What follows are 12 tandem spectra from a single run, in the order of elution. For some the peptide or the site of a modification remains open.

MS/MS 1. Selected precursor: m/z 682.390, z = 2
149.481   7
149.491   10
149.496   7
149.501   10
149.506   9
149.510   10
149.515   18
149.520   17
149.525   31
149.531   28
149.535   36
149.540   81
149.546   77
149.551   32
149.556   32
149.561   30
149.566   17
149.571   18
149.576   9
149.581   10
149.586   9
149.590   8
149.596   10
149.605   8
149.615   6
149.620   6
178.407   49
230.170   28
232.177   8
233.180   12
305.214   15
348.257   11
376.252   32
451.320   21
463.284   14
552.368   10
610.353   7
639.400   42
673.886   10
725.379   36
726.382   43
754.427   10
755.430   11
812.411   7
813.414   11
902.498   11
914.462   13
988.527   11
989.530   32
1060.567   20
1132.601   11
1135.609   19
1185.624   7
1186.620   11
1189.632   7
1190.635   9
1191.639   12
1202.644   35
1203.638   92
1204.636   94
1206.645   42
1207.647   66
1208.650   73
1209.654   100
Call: (+304.21)-ASFDSTK(+304.21)
Reliability: moderate
Alternatives: none close
Neutral mass: 1362.765 Da
Fragment ions:
| m/z | ion |
|---|---|
| 305.214 | intact tag |
| 348.257 | a(1) |
| 376.252 | b(1) |
| 451.320 | y(1) |
| 463.284 | b(2) |
| 552.368 | y(2) |
| 610.353 | b(3) |
| 639.400 | y(3) |
| 725.379 | b(4) |
| 754.427 | y(4) |
| 812.411 | b(5) |
| 988.527 | y(6) |

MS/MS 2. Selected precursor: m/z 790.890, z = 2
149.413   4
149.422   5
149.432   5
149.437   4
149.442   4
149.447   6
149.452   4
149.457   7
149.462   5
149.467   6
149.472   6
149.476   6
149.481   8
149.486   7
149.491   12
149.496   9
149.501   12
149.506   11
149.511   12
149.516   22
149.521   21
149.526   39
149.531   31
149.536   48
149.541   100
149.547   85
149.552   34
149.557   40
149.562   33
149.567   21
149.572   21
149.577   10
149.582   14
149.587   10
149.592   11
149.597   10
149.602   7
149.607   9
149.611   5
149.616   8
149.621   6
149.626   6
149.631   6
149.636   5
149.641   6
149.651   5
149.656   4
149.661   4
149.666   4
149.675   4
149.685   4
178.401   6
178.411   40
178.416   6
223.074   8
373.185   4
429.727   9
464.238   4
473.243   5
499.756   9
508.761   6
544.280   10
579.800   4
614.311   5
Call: (+304.21)-DHGMLSAAASLGM(+15.99)
Reliability: low
Alternatives: none close
Neutral mass: 1579.765 Da
Fragment ions:
| m/z | ion |
|---|---|
| 223.074 | y(2) |
| 464.238 | b(6)-H2O++ |
| 473.243 | b(6)++ |
| 499.756 | b(7)-H2O++ |
| 508.761 | b(7)++ |
| 544.280 | b(8)++ |
| 579.800 | b(9)++ |

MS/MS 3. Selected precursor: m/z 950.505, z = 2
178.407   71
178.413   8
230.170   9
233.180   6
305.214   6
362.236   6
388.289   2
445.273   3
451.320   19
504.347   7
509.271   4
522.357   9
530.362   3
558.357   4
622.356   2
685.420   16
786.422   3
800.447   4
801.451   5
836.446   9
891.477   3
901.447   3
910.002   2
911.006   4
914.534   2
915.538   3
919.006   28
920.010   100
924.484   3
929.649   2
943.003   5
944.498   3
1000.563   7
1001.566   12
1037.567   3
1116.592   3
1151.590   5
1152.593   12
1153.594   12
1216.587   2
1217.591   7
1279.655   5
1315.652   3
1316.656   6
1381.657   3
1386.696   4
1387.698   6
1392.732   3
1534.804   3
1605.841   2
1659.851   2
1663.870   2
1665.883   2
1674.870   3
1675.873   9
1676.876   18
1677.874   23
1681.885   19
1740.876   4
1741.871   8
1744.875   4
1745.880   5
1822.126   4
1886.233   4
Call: (+304.21)-GM(+15.99)IYDSLDYAK(+304.21)
Reliability: high
Alternatives: none close
Molecular formula: C73[13C]14H136N14[15N]4O26S
Monoisotopic mass: 1898.9945 Da
Taxon: Homo sapiens
Neutral mass: 1898.995 Da
Fragment ions:
| m/z | ion |
|---|---|
| 305.214 | intact tag |
| 362.236 | b(1) |
| 445.273 | b(2)-CH4SO |
| 451.320 | y(1) |
| 504.347 | y(2)-H2O |
| 509.271 | b(2) |
| 522.357 | y(2) |
| 558.357 | b(3)-CH4SO |
| 622.356 | b(3) |
| 685.420 | y(3) |
| 800.447 | y(4) |
| 836.446 | b(5)-CH4SO |
| 1000.563 | y(6) |
| 1151.590 | b(8)-CH4SO |

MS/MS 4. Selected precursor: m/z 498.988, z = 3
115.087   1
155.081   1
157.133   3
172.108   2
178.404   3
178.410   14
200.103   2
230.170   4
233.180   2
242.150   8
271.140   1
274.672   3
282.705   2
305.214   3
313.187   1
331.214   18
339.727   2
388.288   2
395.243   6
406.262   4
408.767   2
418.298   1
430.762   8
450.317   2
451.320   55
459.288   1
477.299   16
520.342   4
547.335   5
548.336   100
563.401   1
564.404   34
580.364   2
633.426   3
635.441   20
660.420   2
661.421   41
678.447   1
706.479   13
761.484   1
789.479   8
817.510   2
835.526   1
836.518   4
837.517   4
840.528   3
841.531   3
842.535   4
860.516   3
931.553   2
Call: (+304.21)-TAALQAALK(+304.21)
Reliability: very high
Alternatives: none close
Molecular formula: C55[13C]14H121N13[15N]4O18
Monoisotopic mass: 1493.9427 Da
Taxon: Homo sapiens
Neutral mass: 1493.942 Da
Fragment ions:
| m/z | ion |
|---|---|
| 172.108 | internal QA-CO |
| 200.103 | internal QA |
| 242.150 | internal LQ |
| 271.140 | internal QAA |
| 282.705 | y(2)++ |
| 305.214 | intact tag |
| 313.187 | internal ALQ |
| 406.262 | b(1) |
| 451.320 | y(1) |
| 459.288 | b(2)-H2O |
| 477.299 | b(2) |
| 520.342 | a(3) |
| 548.336 | b(3) |
| 564.404 | y(2) |
| 633.426 | a(4) |
| 635.441 | y(3) |
| 661.421 | b(4) |
| 706.479 | y(4) |
| 761.484 | a(5) |
| 789.479 | b(5) |
| 817.510 | y(5)-NH3 |
| 860.516 | b(6) |
| 931.553 | b(7) |

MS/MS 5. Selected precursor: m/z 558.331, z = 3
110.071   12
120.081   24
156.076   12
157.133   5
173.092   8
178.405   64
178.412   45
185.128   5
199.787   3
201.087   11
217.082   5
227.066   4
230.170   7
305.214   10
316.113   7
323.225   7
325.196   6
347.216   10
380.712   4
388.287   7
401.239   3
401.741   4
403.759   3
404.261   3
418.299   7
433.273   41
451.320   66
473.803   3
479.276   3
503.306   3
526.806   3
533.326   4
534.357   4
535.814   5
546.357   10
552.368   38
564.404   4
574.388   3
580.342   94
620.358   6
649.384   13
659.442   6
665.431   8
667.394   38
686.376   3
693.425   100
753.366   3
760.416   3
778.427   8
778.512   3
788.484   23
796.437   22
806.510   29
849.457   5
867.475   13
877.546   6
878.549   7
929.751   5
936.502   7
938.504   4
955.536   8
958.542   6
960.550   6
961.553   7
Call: (+304.21)-QFLLAEDTK(+304.21)
Reliability: very high
Alternatives: none close
Molecular formula: C64[13C]14H127N13[15N]4O22
Monoisotopic mass: 1671.9693 Da
Taxon: Homo sapiens
Neutral mass: 1671.971 Da
Fragment ions:
| m/z | ion |
|---|---|
| 120.081 | Imm-F |
| 157.133 | internal LA-CO |
| 173.092 | internal AE-CO |
| 185.128 | internal LA |
| 201.087 | internal AE |
| 217.082 | internal DT |
| 305.214 | intact tag |
| 316.113 | internal AED |
| 325.196 | y(3)-H2O++ |
| 433.273 | b(1) |
| 451.320 | y(1) |
| 534.357 | y(2)-H2O |
| 552.368 | y(2) |
| 580.342 | b(2) |
| 649.384 | y(3)-H2O |
| 665.431 | a(3) |
| 667.394 | y(3) |
| 693.425 | b(3) |
| 778.427 | y(4)-H2O |
| 778.512 | a(4) |
| 796.437 | y(4) |
| 806.510 | b(4) |
| 849.457 | y(5)-H2O |
| 867.475 | y(5) |
| 877.546 | b(5) |
| 878.549 | b(5) 13C |

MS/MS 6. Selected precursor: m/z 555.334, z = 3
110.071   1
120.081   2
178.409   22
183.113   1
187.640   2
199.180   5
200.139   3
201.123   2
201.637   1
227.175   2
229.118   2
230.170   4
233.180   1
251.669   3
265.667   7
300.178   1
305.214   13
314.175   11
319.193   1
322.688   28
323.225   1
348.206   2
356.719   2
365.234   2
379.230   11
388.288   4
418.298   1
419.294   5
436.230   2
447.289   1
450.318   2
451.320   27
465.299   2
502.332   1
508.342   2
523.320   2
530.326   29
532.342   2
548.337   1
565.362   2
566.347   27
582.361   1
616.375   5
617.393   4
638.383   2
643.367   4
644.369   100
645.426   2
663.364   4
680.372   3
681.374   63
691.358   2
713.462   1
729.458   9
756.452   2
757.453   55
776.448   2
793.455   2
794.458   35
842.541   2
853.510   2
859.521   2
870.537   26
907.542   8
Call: (+304.21)-PQNLLIDDK(+304.21)
Reliability: very high
Alternatives: none close
Molecular formula: C62[13C]14H128N14[15N]4O22
Monoisotopic mass: 1662.9802 Da
Taxon: Homo sapiens
Neutral mass: 1662.980 Da
Fragment ions:
| m/z | ion |
|---|---|
| 199.180 | internal LL-CO |
| 201.123 | internal ID-CO |
| 227.175 | internal LL |
| 229.118 | internal ID |
| 305.214 | intact tag |
| 451.320 | y(1) |
| 502.332 | a(2) |
| 530.326 | b(2) |
| 548.337 | y(2)-H2O |
| 566.347 | y(2) |
| 616.375 | a(3) |
| 644.369 | b(3) |
| 663.364 | y(3)-H2O |
| 681.374 | y(3) |
| 729.458 | a(4) |
| 757.453 | b(4) |
| 776.448 | y(4)-H2O |
| 794.458 | y(4) |
| 842.541 | a(5) |
| 853.510 | b(5)-NH3 |
| 870.537 | b(5) |
| 907.542 | y(5) |

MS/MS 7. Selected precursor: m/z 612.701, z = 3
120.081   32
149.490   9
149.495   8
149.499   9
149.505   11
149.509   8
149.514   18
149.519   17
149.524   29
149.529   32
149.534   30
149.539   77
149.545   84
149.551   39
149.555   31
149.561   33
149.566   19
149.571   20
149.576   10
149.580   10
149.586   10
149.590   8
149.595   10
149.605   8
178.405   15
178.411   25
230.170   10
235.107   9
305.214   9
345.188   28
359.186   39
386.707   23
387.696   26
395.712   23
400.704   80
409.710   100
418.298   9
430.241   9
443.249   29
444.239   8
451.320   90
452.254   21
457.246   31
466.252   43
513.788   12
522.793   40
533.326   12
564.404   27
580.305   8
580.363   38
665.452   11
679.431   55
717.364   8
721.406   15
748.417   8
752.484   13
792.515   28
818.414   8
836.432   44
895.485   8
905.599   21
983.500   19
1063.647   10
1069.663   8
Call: (+304.21)-GW(+31.99)HTILIVEK(+304.21)
Reliability: high
Alternatives: none close
Molecular formula: C73[13C]14H140N16[15N]4O22
Monoisotopic mass: 1835.0802 Da
Taxon: Homo sapiens
Neutral mass: 1835.081 Da
Fragment ions:
| m/z | ion |
|---|---|
| 305.214 | intact tag |
| 359.186 | b(3)++ |
| 400.704 | b(4)-H2O++ |
| 409.710 | b(4)++ |
| 451.320 | y(1) |
| 457.246 | b(5)-H2O++ |
| 466.252 | b(5)++ |
| 513.788 | b(6)-H2O++ |
| 522.793 | b(6)++ |
| 580.305 | b(2) |
| 580.363 | y(2) |
| 679.431 | y(3) |
| 717.364 | b(3) |
| 792.515 | y(4) |
| 818.414 | b(4) |
| 905.599 | y(5) |

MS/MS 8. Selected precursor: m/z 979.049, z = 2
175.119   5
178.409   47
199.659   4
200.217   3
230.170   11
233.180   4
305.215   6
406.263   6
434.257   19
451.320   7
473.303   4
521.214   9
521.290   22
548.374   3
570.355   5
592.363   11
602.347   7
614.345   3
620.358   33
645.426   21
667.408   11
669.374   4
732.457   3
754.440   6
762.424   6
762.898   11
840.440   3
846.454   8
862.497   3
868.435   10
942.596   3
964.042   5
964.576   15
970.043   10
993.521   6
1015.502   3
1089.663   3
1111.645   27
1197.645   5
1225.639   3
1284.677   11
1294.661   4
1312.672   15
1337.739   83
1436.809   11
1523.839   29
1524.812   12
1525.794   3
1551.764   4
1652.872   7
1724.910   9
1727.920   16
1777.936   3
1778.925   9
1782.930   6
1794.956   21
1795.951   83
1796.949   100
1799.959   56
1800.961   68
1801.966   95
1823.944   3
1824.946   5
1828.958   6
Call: (+304.21)-ESVPEFPLSPPK(+304.21) with a sodium ion in place of a proton (+21.982 Da) (unlocalised)
Reliability: high
Alternatives: none close
Taxon: Homo sapiens
Neutral mass: 1956.083 Da
Fragment ions:
| m/z | ion |
|---|---|
| 305.215 | intact tag |
| 406.263 | a(1) |
| 434.257 | b(1) |
| 451.320 | y(1) |
| 521.290 | b(2) |
| 548.374 | y(2) |
| 592.363 | a(3) |
| 602.347 | b(3)-H2O |
| 620.358 | b(3) |
| 645.426 | y(3) |
| 669.374 | y(9)++ |
| 732.457 | y(4) |
| 762.424 | y(11)++ |
| 840.440 | a(5) |
| 868.435 | b(5) |
| 942.596 | y(6) |
| 970.043 | prec-H2O++ |
| 1015.502 | b(6) |
| 1089.663 | y(7) |
| 1197.645 | a(8) |
| 1225.639 | b(8) |
| 1284.677 | a(9) |
| 1294.661 | b(9)-H2O |
| 1312.672 | b(9) |
| 1337.739 | y(9) |
| 1436.809 | y(10) |
| 1523.839 | y(11) |

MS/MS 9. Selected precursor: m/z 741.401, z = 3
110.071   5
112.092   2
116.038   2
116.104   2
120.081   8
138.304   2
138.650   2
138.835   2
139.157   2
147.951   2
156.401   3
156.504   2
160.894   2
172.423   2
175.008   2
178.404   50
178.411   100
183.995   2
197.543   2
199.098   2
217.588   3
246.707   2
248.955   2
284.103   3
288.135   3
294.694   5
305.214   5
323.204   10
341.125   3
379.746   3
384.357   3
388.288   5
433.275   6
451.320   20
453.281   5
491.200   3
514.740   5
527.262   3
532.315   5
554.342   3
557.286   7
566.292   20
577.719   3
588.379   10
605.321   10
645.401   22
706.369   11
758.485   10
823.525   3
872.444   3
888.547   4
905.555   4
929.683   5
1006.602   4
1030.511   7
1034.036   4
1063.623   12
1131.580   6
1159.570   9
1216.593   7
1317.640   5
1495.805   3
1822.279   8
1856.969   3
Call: (+304.21)-QGDTGD(-18.01)WIGTFLGHK(+304.21)
Reliability: moderate
Alternatives: none close
Neutral mass: 2221.181 Da
Fragment ions:
| m/z | ion |
|---|---|
| 110.071 | Imm-H |
| 120.081 | Imm-F |
| 294.694 | y(2)++ |
| 305.214 | intact tag |
| 323.204 | y(3)++ |
| 341.125 | internal GD(-18.01)W |
| 379.746 | y(4)++ |
| 433.275 | b(1) |
| 451.320 | y(1) |
| 453.281 | y(5)++ |
| 532.315 | y(7)++ |
| 588.379 | y(2) |
| 605.321 | b(3) |
| 645.401 | y(3) |
| 706.369 | b(4) |
| 758.485 | y(4) |
| 905.555 | y(5) |
| 1006.602 | y(6) |
| 1063.623 | y(7) |
| 1131.580 | a(8) |
| 1159.570 | b(8) |
| 1216.593 | b(9) |
| 1317.640 | b(10) |

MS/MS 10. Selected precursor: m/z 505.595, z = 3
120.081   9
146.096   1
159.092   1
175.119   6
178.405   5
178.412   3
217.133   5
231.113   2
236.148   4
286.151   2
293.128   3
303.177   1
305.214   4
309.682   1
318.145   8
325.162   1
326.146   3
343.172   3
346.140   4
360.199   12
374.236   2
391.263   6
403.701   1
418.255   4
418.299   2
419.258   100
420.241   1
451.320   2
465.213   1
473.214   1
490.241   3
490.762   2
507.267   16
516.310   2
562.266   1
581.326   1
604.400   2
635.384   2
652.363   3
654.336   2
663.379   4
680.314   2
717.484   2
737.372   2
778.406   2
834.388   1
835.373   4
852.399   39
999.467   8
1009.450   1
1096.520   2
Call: (+304.21)-NPFDT(-18.01)FFGQR
Reliability: high
Alternatives: none close
Molecular formula: C65[13C]7H100N16[15N]2O18
Monoisotopic mass: 1513.7639 Da
Taxon: Homo sapiens
Neutral mass: 1513.763 Da
Fragment ions:
| m/z | ion |
|---|---|
| 120.081 | Imm-F |
| 175.119 | y(1) |
| 231.113 | internal T(-18.01)F |
| 286.151 | y(2)-NH3 |
| 303.177 | y(2) |
| 305.214 | intact tag |
| 343.172 | y(3)-NH3 |
| 346.140 | internal FDT(-18.01) |
| 360.199 | y(3) |
| 391.263 | a(1) |
| 419.258 | b(1) |
| 490.241 | y(4)-NH3 |
| 507.267 | y(4) |
| 516.310 | b(2) |
| 635.384 | a(3) |
| 654.336 | y(5) |
| 663.379 | b(3) |
| 737.372 | y(6) |
| 778.406 | b(4) |
| 834.388 | y(7)-H2O |
| 835.373 | y(7)-NH3 |
| 852.399 | y(7) |
| 999.467 | y(8) |
| 1096.520 | y(9) |

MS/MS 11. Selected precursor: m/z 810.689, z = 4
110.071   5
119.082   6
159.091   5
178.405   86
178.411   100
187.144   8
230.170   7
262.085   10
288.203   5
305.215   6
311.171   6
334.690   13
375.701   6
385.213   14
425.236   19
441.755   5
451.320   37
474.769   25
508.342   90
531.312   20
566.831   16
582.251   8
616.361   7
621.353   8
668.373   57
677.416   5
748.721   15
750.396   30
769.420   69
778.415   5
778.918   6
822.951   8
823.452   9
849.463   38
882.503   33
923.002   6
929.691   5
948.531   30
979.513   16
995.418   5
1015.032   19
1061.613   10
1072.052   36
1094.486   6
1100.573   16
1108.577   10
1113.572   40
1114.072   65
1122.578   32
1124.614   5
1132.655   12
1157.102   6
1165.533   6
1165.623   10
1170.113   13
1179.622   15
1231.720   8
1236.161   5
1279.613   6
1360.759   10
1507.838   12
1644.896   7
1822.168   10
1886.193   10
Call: (+304.21)-TTNEVVLAVEFHPTDANTIITC(+57.02)GK(+304.21) with an M+1 precursor
Reliability: very high
Alternatives: none close
Molecular formula: C130[13C]14H234N32[15N]4O45S
Monoisotopic mass: 3237.7201 Da
Taxon: Homo sapiens
Neutral mass: 3238.727 Da (M+1 peak)
Fragment ions:
| m/z | ion |
|---|---|
| 110.071 | Imm-H |
| 262.085 | internal TC(+57.02) |
| 305.215 | intact tag |
| 334.690 | y(3)++ |
| 385.213 | y(4)++ |
| 441.755 | y(5)++ |
| 451.320 | y(1) |
| 508.342 | y(2) |
| 621.353 | b(3) |
| 668.373 | y(3) |
| 750.396 | b(4) |
| 769.420 | y(4) |
| 822.951 | b(12)++ |
| 823.452 | b(12)++ 13C |
| 849.463 | b(5) |
| 882.503 | y(5) |
| 948.531 | b(6) |
| 979.513 | b(15)++ |
| 1015.032 | b(16)++ |
| 1061.613 | b(7) |
| 1072.052 | b(17)++ |
| 1113.572 | b(18)-H2O++ |
| 1114.072 | b(18)-NH3++ |
| 1122.578 | b(18)++ |
| 1132.655 | b(8) |
| 1170.113 | b(19)-H2O++ |
| 1231.720 | b(9) |
| 1236.161 | y(20)-H2O++ |
| 1360.759 | b(10) |
| 1507.838 | b(11) |
| 1644.896 | b(12) |

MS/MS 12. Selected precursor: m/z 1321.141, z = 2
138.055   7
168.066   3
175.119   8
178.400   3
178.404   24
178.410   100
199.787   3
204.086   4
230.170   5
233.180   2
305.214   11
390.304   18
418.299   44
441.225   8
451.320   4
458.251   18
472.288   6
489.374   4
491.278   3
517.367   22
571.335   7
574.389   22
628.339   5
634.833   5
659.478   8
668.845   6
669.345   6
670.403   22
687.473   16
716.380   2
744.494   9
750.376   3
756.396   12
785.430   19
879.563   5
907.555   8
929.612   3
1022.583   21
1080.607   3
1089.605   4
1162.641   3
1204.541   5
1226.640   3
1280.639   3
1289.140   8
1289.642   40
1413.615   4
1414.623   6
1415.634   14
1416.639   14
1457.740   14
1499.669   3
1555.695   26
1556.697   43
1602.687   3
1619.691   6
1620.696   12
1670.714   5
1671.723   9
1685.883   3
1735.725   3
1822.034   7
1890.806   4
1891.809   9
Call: (+304.21)-IVGIGYN(+0.98)GM(+15.99)PNGC(+57.02)SDDVLPWR
Reliability: high
Alternatives: none close
Molecular formula: C109[13C]7H178N28[15N]2O36S2
Monoisotopic mass: 2640.2637 Da
Taxon: Homo sapiens
Neutral mass: 2640.267 Da
Fragment ions:
| m/z | ion |
|---|---|
| 175.119 | y(1) |
| 305.214 | intact tag |
| 390.304 | a(1) |
| 418.299 | b(1) |
| 441.225 | y(3)-NH3 |
| 458.251 | y(3) |
| 489.374 | a(2) |
| 517.367 | b(2) |
| 571.335 | y(4) |
| 574.389 | b(3) |
| 659.478 | a(4) |
| 670.403 | y(5) |
| 687.473 | b(4) |
| 744.494 | b(5) |
| 785.430 | y(6) |
| 879.563 | a(6) |
| 907.555 | b(6) |
| 1022.583 | b(7) |
| 1162.641 | b(9)-CH4SO |
| 1204.541 | y(10) |
| 1226.640 | b(9) |
| 1289.140 | prec-CH4SO++ |
| 1415.634 | y(12) |
| 1416.639 | y(12) 13C |
| 1555.695 | y(14)-CH4SO |
| 1556.697 | y(14)-CH4SO 13C |
| 1619.691 | y(14) |
| 1620.696 | y(14) 13C |
| 1670.714 | y(15)-CH4SO |
| 1671.723 | y(15)-CH4SO 13C |
| 1890.806 | y(17)-CH4SO |
| 1891.809 | y(17)-CH4SO 13C |

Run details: The sample under study is from Homo sapiens. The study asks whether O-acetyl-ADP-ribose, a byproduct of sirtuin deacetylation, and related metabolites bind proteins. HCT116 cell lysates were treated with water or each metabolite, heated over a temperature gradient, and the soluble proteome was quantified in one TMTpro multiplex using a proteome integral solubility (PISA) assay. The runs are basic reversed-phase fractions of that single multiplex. The sample: strain: HCT116; material: cell lysate; extract: soluble fraction after 48-58 °C heat gradient; multiplexed treatments: water control, O-acetyl-ADP-ribose, ADP-ribose, nicotinamide, NAD, AMP (1 mM each). Protein cleavage by trypsin. Instrument used: Orbitrap Fusion Lumos. Fragmentation used: HCD.